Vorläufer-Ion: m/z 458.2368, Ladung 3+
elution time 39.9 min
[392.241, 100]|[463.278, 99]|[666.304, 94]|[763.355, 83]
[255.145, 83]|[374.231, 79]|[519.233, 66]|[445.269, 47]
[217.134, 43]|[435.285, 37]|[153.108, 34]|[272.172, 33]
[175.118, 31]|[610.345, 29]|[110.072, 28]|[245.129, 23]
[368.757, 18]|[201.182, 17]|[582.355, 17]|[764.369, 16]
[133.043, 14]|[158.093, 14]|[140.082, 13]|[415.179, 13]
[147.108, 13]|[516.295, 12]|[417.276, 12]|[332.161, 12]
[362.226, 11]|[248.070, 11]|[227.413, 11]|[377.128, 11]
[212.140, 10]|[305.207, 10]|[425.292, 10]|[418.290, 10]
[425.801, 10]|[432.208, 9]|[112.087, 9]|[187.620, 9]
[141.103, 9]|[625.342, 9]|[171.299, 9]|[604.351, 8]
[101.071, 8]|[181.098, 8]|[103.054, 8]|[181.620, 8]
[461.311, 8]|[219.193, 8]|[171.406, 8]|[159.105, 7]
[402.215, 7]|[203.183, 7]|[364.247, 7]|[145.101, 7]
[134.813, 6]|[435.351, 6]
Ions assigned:
mz,ion
175.118,y1 +R
272.172,y2 +P
432.208,y3 +C(+57.02)
519.233,y4 +S
666.304,y5 +F
763.355,y6 +P
392.241,b1 +(+304.21)-S
463.278,b2 +A
610.345,b3 +F
158.093,y1-NH3
255.145,y2-NH3
415.179,y3-NH3
445.269,b2-H2O
364.247,a1
435.285,a2
582.355,a3
217.134,internal FP-CO
245.129,internal FP
248.070,internal SC(+57.02)
332.161,internal PFS
112.087,Imm-R-NH3
133.043,Imm-C(cam)
Putative IDs: {"(+304.21)-SAFPFSC(+57.02)PR": 0.99}
Molecular formula: C55[13C]7H93N16[15N]O16S; Mass error: -1.9 ppm; Share of listed intensity explained: 65%; Backbone bonds with an ion: 8 of 8

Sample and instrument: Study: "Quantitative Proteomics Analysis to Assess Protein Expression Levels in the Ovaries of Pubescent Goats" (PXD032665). Organism: Capra hircus. The sample was digested using trypsin. Note that the instrument was Q Exactive HF.